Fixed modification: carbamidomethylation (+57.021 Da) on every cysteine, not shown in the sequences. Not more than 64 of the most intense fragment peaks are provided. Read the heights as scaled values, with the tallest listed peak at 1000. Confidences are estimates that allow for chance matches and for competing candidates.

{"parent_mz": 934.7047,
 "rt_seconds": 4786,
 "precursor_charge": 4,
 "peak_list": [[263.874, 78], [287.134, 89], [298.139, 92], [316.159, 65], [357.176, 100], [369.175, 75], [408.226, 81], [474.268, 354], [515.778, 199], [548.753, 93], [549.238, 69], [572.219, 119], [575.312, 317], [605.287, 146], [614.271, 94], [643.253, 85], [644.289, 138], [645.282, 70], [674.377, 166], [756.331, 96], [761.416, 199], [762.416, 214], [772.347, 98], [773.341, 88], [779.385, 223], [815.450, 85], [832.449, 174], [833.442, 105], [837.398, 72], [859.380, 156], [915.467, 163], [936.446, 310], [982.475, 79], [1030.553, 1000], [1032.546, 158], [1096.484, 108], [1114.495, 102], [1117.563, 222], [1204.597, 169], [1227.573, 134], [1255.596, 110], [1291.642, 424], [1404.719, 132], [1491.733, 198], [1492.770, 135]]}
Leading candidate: DISAQEGASPASLMAMGTTSPQLSLSSSPTASVTPTTR (90%)
Formula: C154H259N43O60S2 | Theoretical neutral mass: 3734.7979 Da | Precursor mass error: -2.2 ppm | Intensity explained: 65% | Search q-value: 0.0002 | Protein: Cytospin-A (SPECC1L, Q69YQ0) | Position in protein: 954-991 | Organism: Homo sapiens
Fragment ions:
1030.553: y10+
1291.642: y13+
474.268: y4+
575.312: y5+
1117.563: y11+
515.778: y10++
761.416: y7+
1491.733: y15+
832.449: y8+
1204.597: y12+
674.377: y6+
915.467: y18++
859.380: b9+
644.289: b6+
1227.573: b13+
1404.719: y14+
1096.484: b12-H2O+
1114.495: b12+
357.176: internal SPTA
772.347: b8+
298.139: b3-H2O+
287.134: internal SAQ
369.175: b4-H2O+

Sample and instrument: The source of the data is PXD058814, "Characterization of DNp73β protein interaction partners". Organism(s): Homo sapiens. The study characterises the protein interaction partners of the p73 isoform DNp73beta. Saos-2 osteosarcoma cells were transduced with adenoviral vectors expressing DNp73beta, and co-immunoprecipitates were analysed by LC-MS/MS against control pull-downs, in two separate measurement batches. Recorded for this sample: strain: Saos-2; material: cells; extract: co-immunoprecipitate. The digesting enzyme was trypsin. Instrument: Q Exactive HF, HCD.